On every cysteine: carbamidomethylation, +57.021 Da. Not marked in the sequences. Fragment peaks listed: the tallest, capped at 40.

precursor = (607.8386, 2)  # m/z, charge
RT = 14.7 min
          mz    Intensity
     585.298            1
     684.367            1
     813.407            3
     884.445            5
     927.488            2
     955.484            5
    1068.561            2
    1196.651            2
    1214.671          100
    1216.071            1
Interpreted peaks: 585.298 [b5]; 684.367 [b6]; 813.407 [b7]; 884.445 [b8]; 955.484 [b9]; 1068.561 [b10]; 927.488 [a9]; 1214.671 [parent]
Suggested sequence: ALRDEVEAAIK
Confidence in the match: highly likely
Not ruled out: none in contention
Modifications: none; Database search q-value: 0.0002; Protein match: Polyribonucleotide nucleotidyltransferase (pnp, B2UNA9); Taxon: Akkermansia muciniphila

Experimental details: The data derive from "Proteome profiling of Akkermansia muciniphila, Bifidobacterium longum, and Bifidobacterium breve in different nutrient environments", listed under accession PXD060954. The specimen is from Akkermansia muciniphila ATCC BAA-835. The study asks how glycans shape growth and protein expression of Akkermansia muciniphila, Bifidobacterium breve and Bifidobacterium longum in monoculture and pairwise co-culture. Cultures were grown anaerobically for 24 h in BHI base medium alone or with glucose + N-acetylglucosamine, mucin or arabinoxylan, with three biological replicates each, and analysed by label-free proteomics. Cell pellets lysed in 8 M urea, reduced, FASP alkylation and trypsin digestion, C18 ZipTip desalting; nanoElute C18 (25 cm Aurora) separation on a timsTOF Pro in positive DDA-PASEF mode; spectral counting (NSAF) quantification. Conditions of this sample: strain: ATCC BAA-835; treatment: monoculture; medium: BHI base medium; material: cell pellet; time: 24 h. The sample was digested using trypsin. What were the spectra measured on? timsTOF Pro.